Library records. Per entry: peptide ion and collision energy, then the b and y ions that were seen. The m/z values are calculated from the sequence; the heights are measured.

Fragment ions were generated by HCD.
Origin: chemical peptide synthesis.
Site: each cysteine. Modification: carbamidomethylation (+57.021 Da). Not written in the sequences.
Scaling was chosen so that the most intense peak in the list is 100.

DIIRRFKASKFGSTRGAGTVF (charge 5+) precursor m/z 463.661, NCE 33
[166.086,100] (y1)
[229.118,2] (b2)
[265.155,1] (y2)
[327.706,2] (b5++)
[401.240,1] (b6++)
[405.916,2] (b10+++)
[423.224,1] (y4)
[454.938,7] (b11+++)
[465.288,2] (b7++)
[473.945,2] (b12+++)
[500.806,1] (b8++)
[505.276,1] (y15+++)
[544.322,1] (b9++)
[588.672,3] (b15+++)
[607.680,1] (b16+++)
[608.370,7] (b10++)
[650.366,27] (b18+++)
[658.366,1] (y18+++)
[681.904,1] (b11++)
[684.048,38] (b19+++)

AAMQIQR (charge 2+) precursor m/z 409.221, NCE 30
[143.081,24] (b2)
[175.119,24] (y1)
[272.664,3] (y4++)
[274.122,3] (b3)
[303.178,24] (y2)
[338.184,10] (y5++)
[402.181,2] (b4)
[416.262,76] (y3)
[544.320,100] (y4)
[675.361,98] (y5)
[746.398,17] (y6)

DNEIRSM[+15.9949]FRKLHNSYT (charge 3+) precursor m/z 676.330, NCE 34
[120.066,100] (y1)
[230.077,69] (b2)
[283.129,86] (y2)
[358.172,12] (b6++)
[359.120,40] (b3)
[370.161,8] (y3)
[628.305,40] (b5)
[647.322,28] (b10++)
[703.864,26] (b11++)
[772.394,61] (b12++)
[829.415,30] (b13++)
[834.936,14] (y13++)
[872.931,23] (b14++)

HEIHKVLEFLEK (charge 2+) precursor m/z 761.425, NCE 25
[147.113,14] (y1)
[267.109,100] (b2)
[276.155,28] (y2)
[380.193,42] (b3)
[389.239,22] (y3)
[517.252,23] (b4)
[536.308,30] (y4)
[567.309,10] (b9++)
[623.851,44] (b10++)
[628.374,15] (y10++)
[645.347,25] (b5)
[665.350,18] (y5)
[688.372,89] (b11++)
[692.895,38] (y11++)
[744.415,13] (b6)
[778.435,21] (y6)
[857.499,14] (b7)
[877.503,30] (y7)
[986.542,29] (b8)
[1005.598,36] (y8)
[1133.610,15] (b9)
[1142.657,66] (y9)
[1246.694,26] (b10)
[1255.741,81] (y10)
[1375.737,6] (b11)
[1384.783,5] (y11)

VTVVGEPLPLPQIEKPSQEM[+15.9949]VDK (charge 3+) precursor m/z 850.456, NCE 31
[147.113,9] (y1)
[201.123,28] (b2)
[262.140,5] (y2)
[300.192,22] (b3)
[399.260,10] (b4)
[508.244,4] (y4)
[585.324,9] (b6)
[660.329,5] (y11++)
[772.885,68] (y13++)
[829.427,15] (y14++)
[877.953,91] (y15++)
[934.495,7] (y16++)
[949.430,26] (y8)
[983.022,100] (y17++)
[1047.543,11] (y18++)
[1076.054,36] (y19++)
[1077.525,15] (y9)
[1125.588,22] (y20++)
[1175.122,5] (y21++)
[1206.567,6] (y10)
[1319.651,6] (y11)
[1544.762,32] (y13)
[1754.899,8] (y15)

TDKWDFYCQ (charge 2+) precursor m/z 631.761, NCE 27
[147.076,68] (y1)
[217.082,10] (b2)
[307.107,100] (y2)
[345.177,9] (b3)
[397.179,2] (b6++)
[470.170,17] (y3)
[478.711,5] (b7++)
[531.256,10] (b4)
[558.726,4] (b8++)
[617.239,7] (y4)
[646.283,25] (b5)
[732.266,1] (y5)
[793.352,37] (b6)
[918.345,5] (y6)
[956.415,51] (b7)
[1046.440,14] (y7)
[1116.446,23] (b8)
[1161.467,3] (y8)

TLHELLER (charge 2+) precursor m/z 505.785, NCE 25
[175.119,3] (y1)
[215.139,5] (b2)
[304.162,2] (y2)
[352.198,10] (b3)
[398.719,100] (y6++)
[417.246,3] (y3)
[455.261,7] (y7++)
[481.241,3] (b4)
[530.330,8] (y4)
[594.325,2] (b5)
[659.372,18] (y5)
[707.409,1] (b6)
[796.431,18] (y6)
[836.451,1] (b7)
[909.515,1] (y7)

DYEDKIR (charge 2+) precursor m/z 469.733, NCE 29
[175.119,16] (y1)
[266.166,3] (y4++)
[279.098,28] (b2)
[288.203,12] (y2)
[330.687,9] (y5++)
[408.140,5] (b3)
[412.219,51] (y6++)
[416.298,28] (y3)
[523.167,1] (b4)
[531.325,61] (y4)
[660.367,100] (y5)
[764.346,1] (b6)
[823.431,1] (y6)

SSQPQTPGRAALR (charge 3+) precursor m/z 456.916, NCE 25
[175.071,3] (b2)
[175.119,1] (y1)
[303.130,1] (b3)
[370.730,5] (y7++)
[421.254,4] (y8++)
[485.283,3] (y9++)
[533.809,100] (y10++)
[597.839,12] (y11++)
[641.355,1] (y12++)

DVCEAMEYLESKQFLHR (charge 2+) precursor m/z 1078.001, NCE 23
[175.119,68] (y1)
[312.178,41] (y2)
[375.133,20] (b3)
[425.262,30] (y3)
[572.330,39] (y4)
[575.213,51] (b5)
[700.389,53] (y5)
[706.253,26] (b6)
[790.898,27] (y12++)
[826.417,30] (y13++)
[835.296,51] (b7)
[890.938,27] (y14++)
[915.516,86] (y7)
[970.953,58] (y15++)
[998.359,39] (b8)
[1020.487,100] (y16++)
[1044.558,56] (y8)
[1111.443,24] (b9)
[1157.643,50] (y9)
[1240.486,24] (b10)
[1320.706,28] (y10)
[1449.749,15] (y11)

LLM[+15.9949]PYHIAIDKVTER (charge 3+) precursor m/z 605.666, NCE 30
[175.119,8] (y1)
[227.175,35] (b2)
[252.642,1] (y4++)
[304.162,1] (y2)
[316.690,6] (y5++)
[374.203,15] (y6++)
[374.211,15] (b3)
[386.197,3] (b6++)
[405.209,9] (y3)
[430.745,3] (y7++)
[442.739,1] (b7++)
[466.264,4] (y8++)
[478.257,2] (b8++)
[504.278,12] (y4)
[522.806,5] (y9++)
[591.336,32] (y10++)
[632.373,12] (y5)
[634.327,1] (b5)
[656.360,1] (b11++)
[672.867,11] (y11++)
[705.894,1] (b12++)
[721.394,100] (y12++)
[747.400,12] (y6)
[771.386,2] (b6)
[794.911,46] (y13++)
[851.453,6] (y14++)
[860.484,8] (y7)
[884.470,1] (b7)
[931.521,19] (y8)
[955.507,1] (b8)
[1044.605,10] (y9)
[1068.591,1] (b9)
[1181.664,5] (y10)
[1183.618,1] (b10)
[1344.727,1] (y11)
[1441.780,1] (y12)

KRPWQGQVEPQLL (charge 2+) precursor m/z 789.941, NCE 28
[132.102,2] (y1)
[245.186,11] (y2)
[285.203,17] (b2)
[373.245,3] (y3)
[441.241,2] (b7++)
[470.297,76] (y4)
[490.775,4] (b8++)
[555.296,24] (b9++)
[568.335,3] (b4)
[599.340,5] (y5)
[603.823,16] (b10++)
[667.852,78] (b11++)
[696.394,8] (b5)
[698.408,1] (y6)
[724.394,89] (b12++)
[753.415,3] (b6)
[881.474,7] (b7)
[980.542,19] (b8)
[1109.585,100] (b9)
[1294.679,4] (y11)
[1334.696,6] (b11)

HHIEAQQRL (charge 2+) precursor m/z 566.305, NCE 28
[275.125,59] (b2)
[388.209,9] (b3)
[497.775,99] (y8++)
[500.757,9] (b8++)
[744.400,41] (y6)
[857.484,100] (y7)
[994.543,22] (y8)